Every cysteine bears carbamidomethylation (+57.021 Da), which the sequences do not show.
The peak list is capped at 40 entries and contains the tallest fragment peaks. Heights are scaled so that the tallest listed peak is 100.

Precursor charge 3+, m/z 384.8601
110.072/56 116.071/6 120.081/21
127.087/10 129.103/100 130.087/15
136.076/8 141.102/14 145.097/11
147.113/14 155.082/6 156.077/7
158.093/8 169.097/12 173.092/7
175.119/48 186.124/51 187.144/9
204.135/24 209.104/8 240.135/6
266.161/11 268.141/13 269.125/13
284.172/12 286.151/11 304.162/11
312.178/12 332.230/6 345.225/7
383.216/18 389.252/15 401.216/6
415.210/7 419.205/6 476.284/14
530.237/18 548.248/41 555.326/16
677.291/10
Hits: {"ERFDESGKGK": "99%"}
Mods: none; Calculated mass: 1151.5571 Da; Precursor mass error: +1.2 ppm; Matched intensity: 55%; Bond coverage: 7 of 9; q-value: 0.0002; Precursor neutral mass: 1151.558 Da
Annotated peaks: y1 = 147.11; y2 = 204.14; y3 = 332.23; y4 = 389.25; y5 = 476.28; b2 = 286.15; b4 = 548.25; b5 = 677.29; y1-H2O = 129.10; y1-NH3 = 130.09; y2-H2O = 186.12; b2-H2O = 268.14; b2-NH3 = 269.13; b3-H2O = 415.21; b4-H2O = 530.24; RFD internal = 419.21; F immonium = 120.08

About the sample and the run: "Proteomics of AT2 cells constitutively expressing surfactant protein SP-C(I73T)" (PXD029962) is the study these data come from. Material from Mus musculus was analysed. Proteins were digested with trypsin. Spectra were acquired by HCD fragmentation; the instrument was Q Exactive HF.